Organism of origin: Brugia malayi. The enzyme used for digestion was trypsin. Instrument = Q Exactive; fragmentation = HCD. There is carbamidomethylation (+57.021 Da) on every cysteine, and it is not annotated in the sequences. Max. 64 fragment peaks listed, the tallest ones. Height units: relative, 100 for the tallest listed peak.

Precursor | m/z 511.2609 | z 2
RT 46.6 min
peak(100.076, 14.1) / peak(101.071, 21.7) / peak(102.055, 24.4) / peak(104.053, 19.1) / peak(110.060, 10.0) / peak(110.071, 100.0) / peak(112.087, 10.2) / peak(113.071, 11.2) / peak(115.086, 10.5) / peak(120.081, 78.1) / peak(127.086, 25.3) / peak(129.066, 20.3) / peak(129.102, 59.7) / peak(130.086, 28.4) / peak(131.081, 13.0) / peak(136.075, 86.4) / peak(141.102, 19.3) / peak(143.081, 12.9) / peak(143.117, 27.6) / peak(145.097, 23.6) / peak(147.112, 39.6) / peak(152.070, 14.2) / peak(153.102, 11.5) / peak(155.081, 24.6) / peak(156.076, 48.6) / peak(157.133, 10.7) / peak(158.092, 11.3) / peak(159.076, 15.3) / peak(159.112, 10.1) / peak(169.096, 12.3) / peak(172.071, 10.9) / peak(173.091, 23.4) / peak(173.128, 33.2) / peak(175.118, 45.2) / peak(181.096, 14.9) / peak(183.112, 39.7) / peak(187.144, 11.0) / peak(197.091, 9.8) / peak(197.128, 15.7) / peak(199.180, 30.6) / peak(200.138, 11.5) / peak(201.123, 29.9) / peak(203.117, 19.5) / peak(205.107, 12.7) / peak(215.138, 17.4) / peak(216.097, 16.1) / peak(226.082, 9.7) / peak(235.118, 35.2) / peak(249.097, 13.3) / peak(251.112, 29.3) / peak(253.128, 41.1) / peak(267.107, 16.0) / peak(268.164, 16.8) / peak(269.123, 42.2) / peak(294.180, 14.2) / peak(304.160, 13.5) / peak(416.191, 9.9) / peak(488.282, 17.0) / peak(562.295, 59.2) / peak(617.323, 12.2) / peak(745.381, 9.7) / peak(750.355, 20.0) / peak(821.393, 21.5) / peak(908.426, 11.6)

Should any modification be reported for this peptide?
No modifications to list.

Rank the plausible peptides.
LSAGMPGNFK (confidence 99%)

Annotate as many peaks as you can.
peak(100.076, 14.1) ? / peak(101.071, 21.7) ? / peak(102.055, 24.4) ? / peak(104.053, 19.1) immonium M / peak(110.060, 10.0) ? / peak(110.071, 100.0) ? / peak(112.087, 10.2) ? / peak(113.071, 11.2) ? / peak(115.086, 10.5) ? / peak(120.081, 78.1) immonium F / peak(127.086, 25.3) ? / peak(129.066, 20.3) ? / peak(129.102, 59.7) y1-H2O+ / peak(130.086, 28.4) y1-NH3+ / peak(131.081, 13.0) ? / peak(136.075, 86.4) ? / peak(141.102, 19.3) ? / peak(143.081, 12.9) ? / peak(143.117, 27.6) ? / peak(145.097, 23.6) ? / peak(147.112, 39.6) y1+ / peak(152.070, 14.2) ? / peak(153.102, 11.5) ? / peak(155.081, 24.6) ? / peak(156.076, 48.6) ? / peak(157.133, 10.7) ? / peak(158.092, 11.3) ? / peak(159.076, 15.3) ? / peak(159.112, 10.1) ? / peak(169.096, 12.3) ? / peak(172.071, 10.9) ? / peak(173.091, 23.4) ? / peak(173.128, 33.2) a2+ / peak(175.118, 45.2) ? / peak(181.096, 14.9) ? / peak(183.112, 39.7) b2-H2O+ / peak(187.144, 11.0) ? / peak(197.091, 9.8) ? / peak(197.128, 15.7) ? / peak(199.180, 30.6) ? / peak(200.138, 11.5) ? / peak(201.123, 29.9) b2+ / peak(203.117, 19.5) ? / peak(205.107, 12.7) ? / peak(215.138, 17.4) ? / peak(216.097, 16.1) internal SAG / peak(226.082, 9.7) ? / peak(235.118, 35.2) ? / peak(249.097, 13.3) ? / peak(251.112, 29.3) ? / peak(253.128, 41.1) ? / peak(267.107, 16.0) ? / peak(268.164, 16.8) ? / peak(269.123, 42.2) internal PGN / peak(294.180, 14.2) y2+ / peak(304.160, 13.5) ? / peak(416.191, 9.9) internal PGNF / peak(488.282, 17.0) ? / peak(562.295, 59.2) y5+ / peak(617.323, 12.2) ? / peak(745.381, 9.7) ? / peak(750.355, 20.0) y7+ / peak(821.393, 21.5) y8+ / peak(908.426, 11.6) y9+

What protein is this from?
Bm2602 (Bm2602, A0A1I9GDE1), residues 588 to 597 (not unique: other genes encoding it, 1).